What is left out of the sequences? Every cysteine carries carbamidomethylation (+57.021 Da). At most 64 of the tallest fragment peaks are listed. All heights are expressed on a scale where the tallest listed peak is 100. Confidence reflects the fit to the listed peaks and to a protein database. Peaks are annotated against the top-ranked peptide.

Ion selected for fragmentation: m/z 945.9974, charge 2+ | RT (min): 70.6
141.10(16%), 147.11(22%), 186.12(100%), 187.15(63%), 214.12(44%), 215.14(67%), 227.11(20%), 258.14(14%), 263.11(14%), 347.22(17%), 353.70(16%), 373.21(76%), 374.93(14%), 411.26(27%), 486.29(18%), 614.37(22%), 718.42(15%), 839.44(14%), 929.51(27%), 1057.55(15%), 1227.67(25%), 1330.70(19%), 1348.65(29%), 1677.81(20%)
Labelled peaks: 147.11 y1 | 186.12 a2 | 214.12 b2 | 373.21 y3 | 486.29 y4 | 839.44 y15^2+ | 929.51 y8 | 1227.67 y11
Candidates, best first:
1) NVFDSTGIQSLDKLPEK, 0.90
PTMs: none
Calculated monoisotopic mass: 1889.9735 Da
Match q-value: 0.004
Neutral mass: 1889.980 Da
Residues the ladder does not order: N1-V2, F3-T6, G7-Q9, S10-K13, P15-E16

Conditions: Species in the dataset: Streptococcus pneumoniae TIGR4 and Streptococcus pneumoniae D39. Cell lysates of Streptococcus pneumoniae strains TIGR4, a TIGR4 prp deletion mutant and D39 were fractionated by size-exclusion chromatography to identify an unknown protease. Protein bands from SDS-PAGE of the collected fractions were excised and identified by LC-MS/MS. Digestion of the proteins employed trypsin. Spectra were acquired on Q Exactive HF.